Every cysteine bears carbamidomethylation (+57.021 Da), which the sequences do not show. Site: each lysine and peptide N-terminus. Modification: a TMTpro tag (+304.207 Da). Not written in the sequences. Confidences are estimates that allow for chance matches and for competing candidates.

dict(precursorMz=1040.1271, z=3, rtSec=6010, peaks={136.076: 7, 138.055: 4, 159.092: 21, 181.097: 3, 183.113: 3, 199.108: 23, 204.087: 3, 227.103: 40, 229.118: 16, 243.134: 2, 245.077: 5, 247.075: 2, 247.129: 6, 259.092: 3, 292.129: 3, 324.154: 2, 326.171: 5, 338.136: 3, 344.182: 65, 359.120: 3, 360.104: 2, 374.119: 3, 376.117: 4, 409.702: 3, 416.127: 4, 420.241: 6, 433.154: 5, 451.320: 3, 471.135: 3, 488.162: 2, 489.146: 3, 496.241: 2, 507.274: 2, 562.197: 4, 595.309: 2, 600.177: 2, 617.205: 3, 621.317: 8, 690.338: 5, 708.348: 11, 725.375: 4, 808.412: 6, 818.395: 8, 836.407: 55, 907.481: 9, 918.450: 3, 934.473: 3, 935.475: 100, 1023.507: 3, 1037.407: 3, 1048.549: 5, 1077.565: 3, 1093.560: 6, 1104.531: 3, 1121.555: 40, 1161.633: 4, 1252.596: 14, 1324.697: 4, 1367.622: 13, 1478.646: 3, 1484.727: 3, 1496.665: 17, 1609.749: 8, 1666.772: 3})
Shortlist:
1. DSNSQVWMDELGSYQDDEELEPEV	confident
PTMs: only the fixed ones
Error: +0.8 ppm
Bond coverage: 14 of 23
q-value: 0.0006
Protein: Similar to human chromosome 16 open reading frame 74 (C19h16orf74, A0ABK0LN97)
Residues: 133-156
Organism: Rattus norvegicus
Peak labels:
- 136.076: imm. Y
- 159.092: imm. W
- 199.108: int. EP-CO
- 227.103: int. EP
- 229.118: y2-H2O
- 243.134: int. EL
- 245.077: int. DE
- 247.075: int. MD
- 247.129: y2
- 259.092: int. EE
- 292.129: int. YQ
- 326.171: y3-H2O
- 344.182: y3
- 359.120: int. QDD
- 360.104: int. DDE
- 374.119: int. DEE
- 376.117: int. MDE
- 420.241: b1
- 433.154: int. WMD
- 488.162: int. QDDE
- 489.146: int. DDEE
- 507.274: b2
- 562.197: int. WMDE
- 621.317: b3
- 690.338: b4-H2O
- 708.348: b4
- 808.412: a5
- 818.395: b5-H2O
- 836.407: b5
- 907.481: a6
- 918.450: b6-NH3
- 935.475: b6
- 1093.560: a7
- 1104.531: b7-NH3
- 1121.555: b7
- 1252.596: b8
- 1367.622: b9
- 1478.646: b10-H2O
- 1496.665: b10
- 1609.749: b11
- 1666.772: b12

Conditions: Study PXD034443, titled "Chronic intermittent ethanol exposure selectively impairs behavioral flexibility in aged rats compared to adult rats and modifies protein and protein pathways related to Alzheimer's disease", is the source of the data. Species of origin: Rattus norvegicus. Sample details: material: hippocampus; time: aged (70 weeks old at start); tmt mix: ethanol gavage and water gavage rats; fraction: 2. The proteins were cleaved with trypsin. The mass spectrometer was Q Exactive HF.